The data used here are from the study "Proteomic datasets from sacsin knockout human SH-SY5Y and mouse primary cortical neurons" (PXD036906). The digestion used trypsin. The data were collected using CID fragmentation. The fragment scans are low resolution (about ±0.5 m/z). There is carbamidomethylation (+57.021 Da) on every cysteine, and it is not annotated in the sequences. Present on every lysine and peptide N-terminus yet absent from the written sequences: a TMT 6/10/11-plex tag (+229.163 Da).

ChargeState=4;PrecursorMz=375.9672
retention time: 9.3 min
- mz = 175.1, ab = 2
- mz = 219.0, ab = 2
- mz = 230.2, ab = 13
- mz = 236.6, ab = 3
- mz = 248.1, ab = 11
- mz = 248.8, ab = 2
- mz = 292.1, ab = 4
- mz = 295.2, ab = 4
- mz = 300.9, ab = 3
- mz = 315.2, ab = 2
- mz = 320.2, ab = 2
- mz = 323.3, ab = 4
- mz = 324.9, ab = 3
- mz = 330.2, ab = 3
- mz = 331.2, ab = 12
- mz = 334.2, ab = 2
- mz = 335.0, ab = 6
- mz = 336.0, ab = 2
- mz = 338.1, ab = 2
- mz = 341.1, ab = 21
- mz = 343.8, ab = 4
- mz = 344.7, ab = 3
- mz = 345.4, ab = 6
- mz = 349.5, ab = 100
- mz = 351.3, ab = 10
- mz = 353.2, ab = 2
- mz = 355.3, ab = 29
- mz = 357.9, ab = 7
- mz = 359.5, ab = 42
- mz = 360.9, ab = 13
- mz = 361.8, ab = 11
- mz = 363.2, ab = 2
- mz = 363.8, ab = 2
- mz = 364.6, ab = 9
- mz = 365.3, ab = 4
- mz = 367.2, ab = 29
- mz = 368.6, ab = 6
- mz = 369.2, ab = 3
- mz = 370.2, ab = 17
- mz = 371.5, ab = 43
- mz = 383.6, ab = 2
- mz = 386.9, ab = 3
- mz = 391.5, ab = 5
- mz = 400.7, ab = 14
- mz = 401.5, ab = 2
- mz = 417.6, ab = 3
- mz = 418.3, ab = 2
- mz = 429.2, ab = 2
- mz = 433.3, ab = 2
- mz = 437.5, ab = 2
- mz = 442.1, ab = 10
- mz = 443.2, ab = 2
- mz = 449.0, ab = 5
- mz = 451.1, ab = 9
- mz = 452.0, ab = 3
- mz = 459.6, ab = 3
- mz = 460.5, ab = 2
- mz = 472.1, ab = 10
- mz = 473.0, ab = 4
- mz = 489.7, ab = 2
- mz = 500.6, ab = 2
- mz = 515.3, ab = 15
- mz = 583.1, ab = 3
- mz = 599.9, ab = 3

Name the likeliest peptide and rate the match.
KNVTQHCR 0.95

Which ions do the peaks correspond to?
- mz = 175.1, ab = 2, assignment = y(1)
- mz = 219.0, ab = 2, assignment = n/a
- mz = 230.2, ab = 13, assignment = n/a
- mz = 236.6, ab = 3, assignment = n/a
- mz = 248.1, ab = 11, assignment = n/a
- mz = 248.8, ab = 2, assignment = n/a
- mz = 292.1, ab = 4, assignment = n/a
- mz = 295.2, ab = 4, assignment = n/a
- mz = 300.9, ab = 3, assignment = n/a
- mz = 315.2, ab = 2, assignment = n/a
- mz = 320.2, ab = 2, assignment = n/a
- mz = 323.3, ab = 4, assignment = n/a
- mz = 324.9, ab = 3, assignment = n/a
- mz = 330.2, ab = 3, assignment = n/a
- mz = 331.2, ab = 12, assignment = n/a
- mz = 334.2, ab = 2, assignment = n/a
- mz = 335.0, ab = 6, assignment = n/a
- mz = 336.0, ab = 2, assignment = n/a
- mz = 338.1, ab = 2, assignment = n/a
- mz = 341.1, ab = 21, assignment = n/a
- mz = 343.8, ab = 4, assignment = n/a
- mz = 344.7, ab = 3, assignment = n/a
- mz = 345.4, ab = 6, assignment = n/a
- mz = 349.5, ab = 100, assignment = n/a
- mz = 351.3, ab = 10, assignment = y(5)++ or b(2)++
- mz = 353.2, ab = 2, assignment = n/a
- mz = 355.3, ab = 29, assignment = n/a
- mz = 357.9, ab = 7, assignment = n/a
- mz = 359.5, ab = 42, assignment = n/a
- mz = 360.9, ab = 13, assignment = n/a
- mz = 361.8, ab = 11, assignment = n/a
- mz = 363.2, ab = 2, assignment = n/a
- mz = 363.8, ab = 2, assignment = n/a
- mz = 364.6, ab = 9, assignment = n/a
- mz = 365.3, ab = 4, assignment = n/a
- mz = 367.2, ab = 29, assignment = n/a
- mz = 368.6, ab = 6, assignment = n/a
- mz = 369.2, ab = 3, assignment = n/a
- mz = 370.2, ab = 17, assignment = n/a
- mz = 371.5, ab = 43, assignment = precursor-H2O++++
- mz = 383.6, ab = 2, assignment = n/a
- mz = 386.9, ab = 3, assignment = n/a
- mz = 391.5, ab = 5, assignment = n/a
- mz = 400.7, ab = 14, assignment = y(6)++ or b(3)++
- mz = 401.5, ab = 2, assignment = n/a
- mz = 417.6, ab = 3, assignment = n/a
- mz = 418.3, ab = 2, assignment = n/a
- mz = 429.2, ab = 2, assignment = n/a
- mz = 433.3, ab = 2, assignment = n/a
- mz = 437.5, ab = 2, assignment = n/a
- mz = 442.1, ab = 10, assignment = n/a
- mz = 443.2, ab = 2, assignment = n/a
- mz = 449.0, ab = 5, assignment = n/a
- mz = 451.1, ab = 9, assignment = n/a
- mz = 452.0, ab = 3, assignment = n/a
- mz = 459.6, ab = 3, assignment = n/a
- mz = 460.5, ab = 2, assignment = n/a
- mz = 472.1, ab = 10, assignment = y(3)
- mz = 473.0, ab = 4, assignment = y(3) M+1
- mz = 489.7, ab = 2, assignment = n/a
- mz = 500.6, ab = 2, assignment = n/a
- mz = 515.3, ab = 15, assignment = b(5)++
- mz = 583.1, ab = 3, assignment = n/a
- mz = 599.9, ab = 3, assignment = n/a

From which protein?
ATP-dependent DNA helicase Q1 (Recql, Q9Z129), residues 487 to 494.

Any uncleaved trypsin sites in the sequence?
No cut occurred after K1, so the count is 1.

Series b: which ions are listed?
b5.